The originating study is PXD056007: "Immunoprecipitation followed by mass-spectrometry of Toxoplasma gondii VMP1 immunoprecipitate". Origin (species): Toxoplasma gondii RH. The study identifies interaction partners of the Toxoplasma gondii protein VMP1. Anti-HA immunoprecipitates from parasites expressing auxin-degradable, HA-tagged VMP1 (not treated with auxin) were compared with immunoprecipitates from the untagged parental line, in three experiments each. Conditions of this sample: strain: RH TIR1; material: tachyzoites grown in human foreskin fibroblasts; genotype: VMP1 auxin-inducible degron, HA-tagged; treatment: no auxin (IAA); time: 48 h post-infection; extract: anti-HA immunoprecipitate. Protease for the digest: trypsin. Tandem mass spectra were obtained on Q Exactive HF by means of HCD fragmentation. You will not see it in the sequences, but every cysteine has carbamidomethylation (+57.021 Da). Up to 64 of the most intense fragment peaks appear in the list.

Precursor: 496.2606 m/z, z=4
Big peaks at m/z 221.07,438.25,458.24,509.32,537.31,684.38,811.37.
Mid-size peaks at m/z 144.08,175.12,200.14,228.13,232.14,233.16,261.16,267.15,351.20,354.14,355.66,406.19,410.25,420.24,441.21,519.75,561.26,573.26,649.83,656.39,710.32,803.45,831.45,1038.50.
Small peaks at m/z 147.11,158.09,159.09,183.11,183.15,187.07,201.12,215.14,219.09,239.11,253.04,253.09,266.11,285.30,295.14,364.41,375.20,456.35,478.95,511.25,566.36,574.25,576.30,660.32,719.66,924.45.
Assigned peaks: 158.09 (y1-17), 175.12 (y1), 187.07 (int EG), 200.14 (int IN-28), 215.14 (int IT), 228.13 (int IN), 232.14 (y2), 233.16 (int FI-28), 239.11 (int TH), 253.09 (int HD), 261.16 (int FI), 267.15 (int FF-28), 295.14 (int FF), 354.14 (int THD), 355.66 (y6^2), 375.20 (int FIN), 406.19 (y7^2), 410.25 (a4), 420.24 (b4-18), 438.25 (b4), 441.21 (y4-17), 458.24 (y4), 509.32 (a5), 519.75 (y9^2), 537.31 (b5), 573.26 (y5), 576.30 (y10^2), 649.83 (y11^2), 656.39 (a6), 684.38 (b6), 710.32 (y6), 803.45 (a7), 811.37 (y7), 831.45 (b7), 924.45 (y8), 1038.50 (y9)
Suggested sequence: RPPSVFFINITHDPEGR
Certainty: high
Modifications: none
Calculated monoisotopic mass: 1981.0170 Da
Share of listed intensity explained: 75%
Protein: Uncharacterized protein (BN1205_023640, B6KJR0)
Protein positions: 239-255
Observed mass: 1981.013 Da
Order not shown by the fragments: R1-S4, P14-E15